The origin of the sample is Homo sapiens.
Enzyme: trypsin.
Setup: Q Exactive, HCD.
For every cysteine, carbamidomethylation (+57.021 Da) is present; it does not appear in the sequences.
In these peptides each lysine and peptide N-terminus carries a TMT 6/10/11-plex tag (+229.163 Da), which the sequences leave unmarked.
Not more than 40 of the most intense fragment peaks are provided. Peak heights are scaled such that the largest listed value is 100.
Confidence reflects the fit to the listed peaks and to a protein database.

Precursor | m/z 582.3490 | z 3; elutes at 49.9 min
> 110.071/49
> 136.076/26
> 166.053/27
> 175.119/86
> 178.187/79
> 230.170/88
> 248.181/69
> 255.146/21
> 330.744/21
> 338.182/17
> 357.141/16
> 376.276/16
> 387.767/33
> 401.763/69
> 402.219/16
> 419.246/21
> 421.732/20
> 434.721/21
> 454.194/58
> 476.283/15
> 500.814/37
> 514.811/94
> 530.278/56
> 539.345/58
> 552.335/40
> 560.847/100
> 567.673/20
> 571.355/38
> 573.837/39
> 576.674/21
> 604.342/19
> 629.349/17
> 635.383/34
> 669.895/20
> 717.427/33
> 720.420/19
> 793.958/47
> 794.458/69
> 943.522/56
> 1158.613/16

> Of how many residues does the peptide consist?
Its length is 11 residues.

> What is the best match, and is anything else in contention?
KTNPEIQSTLR
Probability: 99%

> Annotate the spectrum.
514.81 b5(2+)
230.17 tag ion
175.12 y1
401.76 b3(2+)
943.52 y8
571.36 b6(2+)
635.38 b7(2+)
717.43 y6
576.67 precursor-NH3(3+)
669.90 b8-H2O(2+)
604.34 y5
720.42 b9-H2O(2+)
1158.61 y10
476.28 y4